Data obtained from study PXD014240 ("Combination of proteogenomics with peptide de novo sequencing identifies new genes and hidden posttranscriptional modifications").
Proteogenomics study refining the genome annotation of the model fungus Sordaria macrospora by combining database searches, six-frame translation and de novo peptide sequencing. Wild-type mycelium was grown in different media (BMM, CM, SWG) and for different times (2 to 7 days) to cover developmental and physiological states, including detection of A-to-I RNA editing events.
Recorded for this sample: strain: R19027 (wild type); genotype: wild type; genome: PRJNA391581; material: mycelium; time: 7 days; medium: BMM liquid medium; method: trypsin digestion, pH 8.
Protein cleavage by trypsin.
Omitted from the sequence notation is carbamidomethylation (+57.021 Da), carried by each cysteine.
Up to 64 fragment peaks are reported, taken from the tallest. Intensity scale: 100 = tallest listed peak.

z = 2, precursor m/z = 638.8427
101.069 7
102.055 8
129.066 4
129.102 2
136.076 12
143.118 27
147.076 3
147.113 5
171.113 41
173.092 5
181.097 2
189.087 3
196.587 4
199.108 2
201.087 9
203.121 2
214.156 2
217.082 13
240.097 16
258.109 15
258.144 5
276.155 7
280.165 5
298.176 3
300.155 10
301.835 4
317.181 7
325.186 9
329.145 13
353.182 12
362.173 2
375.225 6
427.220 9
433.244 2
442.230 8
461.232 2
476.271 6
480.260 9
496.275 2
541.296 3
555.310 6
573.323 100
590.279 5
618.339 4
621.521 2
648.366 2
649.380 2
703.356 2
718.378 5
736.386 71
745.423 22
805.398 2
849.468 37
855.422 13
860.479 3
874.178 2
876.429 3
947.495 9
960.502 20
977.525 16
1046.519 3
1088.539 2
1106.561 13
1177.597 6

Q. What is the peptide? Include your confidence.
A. {"VAEQIYPTVEK": 0.99}

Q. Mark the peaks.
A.
- 573.32: y5
- 736.39: y6
- 171.11: b2
- 849.47: y7
- 143.12: a2
- 960.50: y8-NH3
- 977.53: y8
- 240.10: int EQ-H2O
- 258.11: int EQ
- 329.15: int AEQ
- 1106.56: y9
- 136.08: imm Y
- 300.16: b3
- 201.09: int AE
- 427.22: int PTVE
- 480.26: y8-H2O++
- 102.06: imm E
- 442.23: int AEQI
- 276.16: y2
- 101.07: imm Q
- 476.27: y4
- 375.23: y3
- 555.31: y5-H2O
- 1177.60: y10
- 147.11: y1
- 280.17: int PTV-H2O
- 718.38: y6-H2O
- 173.09: int AE-CO
- 258.14: y2-H2O
- 541.30: b5
- 298.18: int PTV
- 129.10: y1-H2O
- 199.11: int PT
- 181.10: int PT-H2O
- 362.17: int YPT

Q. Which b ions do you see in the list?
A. b2, b3 and b5.

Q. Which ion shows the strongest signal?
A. For m/z 573.323, the assignment is y5: the last 5 residues (PTVEK), charge 1+.

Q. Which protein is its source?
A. Polyketide synthase (SMACR_03130, A0A8S9A1B2), residues 162 to 172 (not unique: other genes encoding it, 1).